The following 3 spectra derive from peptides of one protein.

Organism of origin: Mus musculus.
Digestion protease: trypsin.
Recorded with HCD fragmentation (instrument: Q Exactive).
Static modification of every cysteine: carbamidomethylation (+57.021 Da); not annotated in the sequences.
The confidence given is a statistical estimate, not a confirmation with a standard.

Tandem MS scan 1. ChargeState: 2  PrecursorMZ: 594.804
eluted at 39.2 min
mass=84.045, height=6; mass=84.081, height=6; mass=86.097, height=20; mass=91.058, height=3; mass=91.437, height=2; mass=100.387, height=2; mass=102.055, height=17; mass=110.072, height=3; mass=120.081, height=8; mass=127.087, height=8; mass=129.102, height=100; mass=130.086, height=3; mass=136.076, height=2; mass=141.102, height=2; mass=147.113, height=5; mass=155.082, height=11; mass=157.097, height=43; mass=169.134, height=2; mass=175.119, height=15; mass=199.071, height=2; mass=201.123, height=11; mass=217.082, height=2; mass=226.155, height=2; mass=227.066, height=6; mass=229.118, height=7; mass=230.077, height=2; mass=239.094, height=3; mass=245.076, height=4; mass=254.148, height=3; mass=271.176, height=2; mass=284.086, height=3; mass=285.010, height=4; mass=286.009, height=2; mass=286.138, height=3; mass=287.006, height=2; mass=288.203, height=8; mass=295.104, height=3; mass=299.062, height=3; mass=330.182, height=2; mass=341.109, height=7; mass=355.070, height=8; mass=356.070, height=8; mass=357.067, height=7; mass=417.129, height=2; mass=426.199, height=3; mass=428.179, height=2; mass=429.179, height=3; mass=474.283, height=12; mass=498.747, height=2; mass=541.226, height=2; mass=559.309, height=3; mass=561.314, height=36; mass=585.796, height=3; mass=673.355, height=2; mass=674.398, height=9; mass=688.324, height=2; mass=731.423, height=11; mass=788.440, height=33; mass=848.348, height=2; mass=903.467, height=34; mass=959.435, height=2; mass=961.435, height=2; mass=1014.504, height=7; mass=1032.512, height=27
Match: GVEDGGLSWLR
Match probability: 99%
Next best: -
Peaks accounted for: 175.119 [y1+ +R], 288.203 [y2+ +L], 474.283 [y3+ +W], 561.314 [y4+ +S], 674.398 [y5+ +L], 731.423 [y6+ +G], 788.440 [y7+ +G], 903.467 [y8+ +D], 1032.512 [y9+ +E], 157.097 [b2+ +GV], 286.138 [b3+ +E], 271.176 [y2-NH3+], 129.102 [a2+], 585.796 [precursor-H2O++], 201.123 [int(LS)], 217.082 [int(ED-CO)], 227.066 [int(ED-H2O)], 229.118 [int(VE)], 230.077 [int(DGG)], 245.076 [int(ED)], 84.045 [imm E-H2O], 86.097 [imm L/I], 102.055 [imm E]

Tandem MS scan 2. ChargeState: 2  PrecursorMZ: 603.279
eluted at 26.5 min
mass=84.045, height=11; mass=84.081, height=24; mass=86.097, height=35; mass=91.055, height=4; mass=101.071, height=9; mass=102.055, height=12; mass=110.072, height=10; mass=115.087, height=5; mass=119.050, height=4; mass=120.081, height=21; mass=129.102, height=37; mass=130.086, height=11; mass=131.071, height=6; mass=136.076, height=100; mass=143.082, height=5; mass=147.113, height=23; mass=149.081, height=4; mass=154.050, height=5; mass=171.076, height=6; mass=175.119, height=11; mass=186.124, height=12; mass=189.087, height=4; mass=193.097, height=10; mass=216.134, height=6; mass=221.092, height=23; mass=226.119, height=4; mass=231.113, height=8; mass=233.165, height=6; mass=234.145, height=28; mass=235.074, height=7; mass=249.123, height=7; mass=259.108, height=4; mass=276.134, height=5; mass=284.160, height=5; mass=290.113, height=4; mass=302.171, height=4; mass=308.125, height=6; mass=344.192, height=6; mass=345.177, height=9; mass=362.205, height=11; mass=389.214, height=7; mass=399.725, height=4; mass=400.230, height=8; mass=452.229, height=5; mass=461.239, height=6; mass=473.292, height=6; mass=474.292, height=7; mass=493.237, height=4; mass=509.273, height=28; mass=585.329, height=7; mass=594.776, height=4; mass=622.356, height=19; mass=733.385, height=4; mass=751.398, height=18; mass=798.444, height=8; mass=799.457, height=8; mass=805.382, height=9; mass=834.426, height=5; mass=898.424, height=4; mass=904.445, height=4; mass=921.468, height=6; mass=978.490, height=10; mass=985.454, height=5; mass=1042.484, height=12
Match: YGSM(ox)EIFQSK
Match probability: 99%
Next best: -
Peaks accounted for: 147.113 [y1+ +K], 234.145 [y2+ +S], 362.205 [y3+ +Q], 509.273 [y4+ +F], 622.356 [y5+ +I], 751.398 [y6+ +E], 493.237 [y8++ +SM(ox)], 1042.484 [y9+ +G], 221.092 [b2+ +YG], 308.125 [b3+ +S], 129.102 [y1-H2O+], 130.086 [y1-NH3+], 216.134 [y2-H2O+], 344.192 [y3-H2O+], 345.177 [y3-NH3+], 733.385 [y6-H2O+], 921.468 [y8-CH4SO+], 461.239 [y8-CH4SO++], 978.490 [y9-CH4SO+], 290.113 [b3-H2O+], 193.097 [a2+], 235.074 [int(SM(ox))], 276.134 [int(FQ)], 84.045 [imm E-H2O], 84.081 [imm K-NH3], 86.097 [imm L/I], 101.071 [imm Q], 102.055 [imm E], 120.081 [imm F], 136.076 [imm Y]

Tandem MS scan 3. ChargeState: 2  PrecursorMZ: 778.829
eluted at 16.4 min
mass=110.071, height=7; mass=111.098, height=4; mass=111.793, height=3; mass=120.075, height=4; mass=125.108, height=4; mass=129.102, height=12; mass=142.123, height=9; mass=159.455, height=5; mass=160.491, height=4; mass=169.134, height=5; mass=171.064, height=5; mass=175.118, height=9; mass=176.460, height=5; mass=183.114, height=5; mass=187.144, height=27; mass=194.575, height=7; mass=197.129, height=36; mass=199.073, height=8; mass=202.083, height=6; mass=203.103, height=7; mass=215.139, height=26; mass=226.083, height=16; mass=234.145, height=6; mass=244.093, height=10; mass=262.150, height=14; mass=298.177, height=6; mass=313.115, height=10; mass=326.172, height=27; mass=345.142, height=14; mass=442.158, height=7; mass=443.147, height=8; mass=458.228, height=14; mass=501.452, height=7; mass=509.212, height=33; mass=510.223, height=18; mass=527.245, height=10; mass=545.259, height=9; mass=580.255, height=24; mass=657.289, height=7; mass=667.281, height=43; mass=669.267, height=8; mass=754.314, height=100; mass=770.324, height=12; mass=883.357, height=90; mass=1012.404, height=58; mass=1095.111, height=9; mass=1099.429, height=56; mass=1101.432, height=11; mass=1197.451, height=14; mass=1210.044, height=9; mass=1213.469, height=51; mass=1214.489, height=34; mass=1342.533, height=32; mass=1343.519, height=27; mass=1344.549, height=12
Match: LTENSEESSASCSR
Match probability: 99%
Next best: -
Peaks accounted for: 175.118 [y1+ +R], 262.150 [y2+ +S], 509.212 [y4+ +SC], 580.255 [y5+ +A], 667.281 [y6+ +S], 754.314 [y7+ +S], 883.357 [y8+ +E], 1012.404 [y9+ +E], 1099.429 [y10+ +S], 1213.469 [y11+ +N], 1342.533 [y12+ +E], 215.139 [b2+ +LT], 458.228 [b4+ +EN], 545.259 [b5+ +S], 197.129 [b2-H2O+], 326.172 [b3-H2O+], 527.245 [b5-H2O+], 187.144 [a2+], 770.324 [precursor-NH3++], 202.083 [int(NS)], 226.083 [int(EN-H2O)], 244.093 [int(EN)], 345.142 [int(TEN)]

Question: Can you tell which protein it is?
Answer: CWF19-like protein 2 (Cwf19l2, Q8BG79).

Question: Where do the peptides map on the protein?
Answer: GVEDGGLSWLR (220-230), YGSMEIFQSK (255-264), LTENSEESSASCSR (401-414).

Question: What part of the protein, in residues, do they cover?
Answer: The protein has 887 residues and they cover 35 of them (4%).